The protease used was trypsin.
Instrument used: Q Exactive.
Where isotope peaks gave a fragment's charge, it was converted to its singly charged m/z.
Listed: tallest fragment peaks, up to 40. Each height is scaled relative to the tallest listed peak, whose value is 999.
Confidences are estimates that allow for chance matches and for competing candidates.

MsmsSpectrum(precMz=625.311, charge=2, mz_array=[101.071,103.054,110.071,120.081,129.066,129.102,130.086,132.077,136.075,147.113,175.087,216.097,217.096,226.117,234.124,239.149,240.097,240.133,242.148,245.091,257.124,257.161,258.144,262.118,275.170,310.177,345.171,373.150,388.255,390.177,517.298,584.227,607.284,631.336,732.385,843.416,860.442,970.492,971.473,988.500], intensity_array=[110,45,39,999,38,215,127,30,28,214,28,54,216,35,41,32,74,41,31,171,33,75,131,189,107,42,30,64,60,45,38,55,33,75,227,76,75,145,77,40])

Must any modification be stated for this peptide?
Negative.

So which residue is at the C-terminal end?
Lysine (K)

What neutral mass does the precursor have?
The calculation (m/z − 1.00728) × 2 returns 1248.607 Da.

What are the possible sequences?
1. FNQQTNELQK, very high

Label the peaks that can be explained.
immonium F = 120.081; y6 = 732.385; y1-18 = 129.102; y1 = 147.113; b2 = 262.118; b2-17 = 245.091; y8-18 = 970.492; y2-17 = 258.144; y1-17 = 130.086; immonium Q = 101.071; y2 = 275.170; y8-17 = 971.473; y7-17 = 843.416; y7 = 860.442; y5 = 631.336; y2-18 = 257.161; b3-17 = 373.150; y3 = 388.255; internal-TN = 216.097; b3 = 390.177; a2 = 234.124; y8 = 988.500; y4 = 517.298; internal-QQ = 257.124; internal-LQ = 242.148

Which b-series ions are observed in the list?
b2 and b3.